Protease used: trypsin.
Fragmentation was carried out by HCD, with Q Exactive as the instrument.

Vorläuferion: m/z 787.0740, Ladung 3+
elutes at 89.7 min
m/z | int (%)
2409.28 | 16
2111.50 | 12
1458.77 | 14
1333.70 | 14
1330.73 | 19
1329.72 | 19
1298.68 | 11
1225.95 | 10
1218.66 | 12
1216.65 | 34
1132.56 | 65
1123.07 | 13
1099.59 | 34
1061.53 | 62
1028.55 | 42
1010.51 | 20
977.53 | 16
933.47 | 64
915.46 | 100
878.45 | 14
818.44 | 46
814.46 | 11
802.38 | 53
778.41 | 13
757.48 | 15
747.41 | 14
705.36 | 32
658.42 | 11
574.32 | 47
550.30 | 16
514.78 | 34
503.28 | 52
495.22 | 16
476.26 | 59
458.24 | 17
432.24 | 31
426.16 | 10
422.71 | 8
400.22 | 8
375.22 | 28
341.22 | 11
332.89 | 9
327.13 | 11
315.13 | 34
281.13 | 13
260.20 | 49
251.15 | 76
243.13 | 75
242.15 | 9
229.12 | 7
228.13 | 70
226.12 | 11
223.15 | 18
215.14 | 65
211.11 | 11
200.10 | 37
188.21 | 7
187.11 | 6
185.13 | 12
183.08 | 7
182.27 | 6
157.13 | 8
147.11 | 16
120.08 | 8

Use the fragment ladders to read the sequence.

From precursor m/z 787.0740 and charge 3+, the neutral mass comes to 2358.200 Da.

y-ion series, C-terminus onward, starting at 19.018 (water plus a proton):
y1 147.11: +128.09 = K
y2 260.20: +113.09 = L/I
y3 375.22: +115.02 = D
y4 432.24: +57.02 = G
y5 503.28: +71.04 = A
y6 574.32: +71.04 = A
y7 705.36: +131.04 = M
y8 818.44: +113.08 = L/I
y9 933.47: +115.03 = D
y10 1061.53: +128.06 = Q
y11 1132.56: +71.03 = A
Remainder from the last y ion to MH+: 1226.65 = an unassigned stretch

b ladder as read from the N-terminus, with a proton (1.007) as the base:
b2 251.15: +250.14 = a mass that would fit H + L/I
b4 476.26: +225.11 = a mass that would fit P + Q
b? 802.38: +326.12 = tentatively Y + Y
b? 915.46: +113.08 = L/I
b? 1028.55: +113.09 = L/I
b? 1099.59: +71.04 = A
b? 1298.68: +199.09 = a mass that would fit A + Q

Given the precursor mass, the b ion at 1099.59 and the y ion at 1132.56 break bonds that are 128.06 apart: Q

These steps get as far as [250.14 Da][225.11 Da][326.12 Da]LLAQAQDLMAAGDLK, leaving the gaps open. Any L could be I.

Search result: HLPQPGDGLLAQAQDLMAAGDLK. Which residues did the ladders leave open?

250.14 = HL (calculated 250.143)
225.11 = PQ (calculated 225.111)
326.12 = PGDG (calculated 326.123)
The peptide's calculated mass is 2358.200 Da.

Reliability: confident
Labelled peaks:
915.46	b9+
251.15	b2+
1132.56	y11+
933.47	y9+
1061.53	y10+
476.26	b4+
802.38	b8+
503.28	y5+
260.20	y2+
574.32	y6+
818.44	y8+
1028.55	b10+
200.10	internal AQ
514.78	b10++
1099.59	b11+
315.13	internal AQD
705.36	y7+
432.24	y4+
375.22	y3+
223.15	a2+
458.24	b9++
147.11	y1+
495.22	internal PQPGD
550.30	b11++
185.13	internal LA
226.12	internal PQ
1298.68	b13+
327.13	internal PGDG
157.13	internal LA-CO
229.12	internal DL
Looks chimeric with: IELDDTQVLAVLDK, charge 2, m/z 786.43; its peaks: b2+ 243.13, y7+ 757.48, y11+ 1216.65, y12+ 1329.72, y13+ 1458.77